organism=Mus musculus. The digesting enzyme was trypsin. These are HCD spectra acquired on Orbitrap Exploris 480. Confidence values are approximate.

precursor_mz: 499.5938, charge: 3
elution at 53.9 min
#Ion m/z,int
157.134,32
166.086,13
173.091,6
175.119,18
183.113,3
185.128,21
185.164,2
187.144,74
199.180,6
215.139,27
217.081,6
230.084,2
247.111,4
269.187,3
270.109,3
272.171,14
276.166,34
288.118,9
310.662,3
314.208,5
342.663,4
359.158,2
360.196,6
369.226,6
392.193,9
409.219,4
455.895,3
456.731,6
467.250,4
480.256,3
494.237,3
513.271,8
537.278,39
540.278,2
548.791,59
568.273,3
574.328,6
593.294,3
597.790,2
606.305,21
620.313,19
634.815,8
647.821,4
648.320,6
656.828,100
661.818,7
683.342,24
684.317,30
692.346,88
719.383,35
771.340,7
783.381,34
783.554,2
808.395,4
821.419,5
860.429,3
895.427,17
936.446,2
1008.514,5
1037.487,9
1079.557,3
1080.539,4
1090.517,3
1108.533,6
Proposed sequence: IATDALSTRYETR (0.99)
PTMs: none
Calculated mass: 1495.7631 Da
Precursor mass error: -2.3 ppm
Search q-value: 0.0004
Species: Mus musculus
Residues the ladder does not order: S7-R9, Y10-E11
Peak identities: 175.119 -> y1 | 276.166 -> y2 | 568.273 -> y4 | 456.731 -> y7^2 | 513.271 -> y8^2 | 548.791 -> y9^2 | 606.305 -> y10^2 | 656.828 -> y11^2 | 692.346 -> y12^2 | 185.128 -> b2 | 808.395 -> y6-NH3 | 895.427 -> y7-NH3 | 1008.514 -> y8-NH3 | 1079.557 -> y9-NH3 | 540.278 -> y9-NH3^2 | 597.790 -> y10-NH3^2 | 647.821 -> y11-H2O^2 | 648.320 -> y11-NH3^2 | 683.342 -> y12-H2O^2 | 157.134 -> a2 | 173.091 -> internal-AT | 217.081 -> internal-TD | 270.109 -> internal-ATD-H2O | 288.118 -> internal-ATD | 359.158 -> internal-ATDA